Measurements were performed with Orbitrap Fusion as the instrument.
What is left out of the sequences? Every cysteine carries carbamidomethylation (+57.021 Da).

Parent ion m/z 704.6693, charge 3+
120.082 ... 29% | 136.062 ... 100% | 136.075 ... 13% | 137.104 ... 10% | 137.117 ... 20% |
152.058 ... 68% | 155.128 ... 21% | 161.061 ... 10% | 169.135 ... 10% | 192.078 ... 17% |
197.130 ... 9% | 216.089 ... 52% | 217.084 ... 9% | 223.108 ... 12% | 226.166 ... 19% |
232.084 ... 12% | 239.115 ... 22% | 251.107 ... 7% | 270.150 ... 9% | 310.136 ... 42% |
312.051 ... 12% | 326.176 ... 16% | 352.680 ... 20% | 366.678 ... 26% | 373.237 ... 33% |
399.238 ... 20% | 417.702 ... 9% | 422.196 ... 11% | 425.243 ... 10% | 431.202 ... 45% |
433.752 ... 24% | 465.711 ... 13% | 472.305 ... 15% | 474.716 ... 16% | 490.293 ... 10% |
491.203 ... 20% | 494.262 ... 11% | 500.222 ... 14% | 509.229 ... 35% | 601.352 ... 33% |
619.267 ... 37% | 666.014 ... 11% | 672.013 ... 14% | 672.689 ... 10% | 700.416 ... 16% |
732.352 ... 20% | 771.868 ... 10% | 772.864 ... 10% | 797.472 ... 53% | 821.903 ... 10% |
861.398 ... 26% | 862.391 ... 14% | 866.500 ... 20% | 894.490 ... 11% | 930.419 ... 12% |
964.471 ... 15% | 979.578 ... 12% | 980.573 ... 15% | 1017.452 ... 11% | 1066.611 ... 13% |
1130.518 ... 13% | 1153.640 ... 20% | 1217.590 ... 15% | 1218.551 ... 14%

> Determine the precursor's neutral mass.
The expression (m/z − 1.00728) × 3 evaluates to 2110.986 Da.

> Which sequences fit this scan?
THDHQLESSLS(ph)PVEVFAK(+8) (0.99)

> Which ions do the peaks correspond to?
immonium F 120.08; y1-H2O+ 137.12; y1+ 155.13; internal PV-CO 169.14; internal PV 197.13; internal ES 217.08; y2+ 226.17; b2+ 239.12; b5++ 310.14; internal PVE 326.18; b6++ 366.68; y3+ 373.24; y7++ 399.24; b7-H2O++ 422.20; internal PVEV 425.24; b7++ 431.20; y8-H3PO4++ 433.75; b8-H2O++ 465.71; y4+ 472.31; b8++ 474.72; y9-H3PO4++ 490.29; b4+ 491.20; b9-H2O++ 509.23; y5+ 601.35; b5+ 619.27; prec-H3PO4+++ 672.01; y6+ 700.42; b6+ 732.35; b14-H3PO4++ 771.87; y7+ 797.47; b7+ 861.40; b7+ isotope 862.39; y8-H3PO4+ 866.50; b8-H2O+ 930.42; y8+ 964.47; y9-H3PO4+ 979.58; y9-H3PO4+ isotope 980.57; b9-H2O+ 1017.45; y10-H3PO4+ 1066.61; b10-H2O+ 1130.52; y11-H3PO4+ 1153.64

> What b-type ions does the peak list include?
b2, b4, b5, b6, b7 and b8.

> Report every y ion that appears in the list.
y1, y2, y3, y4, y5, y6, y7 and y8.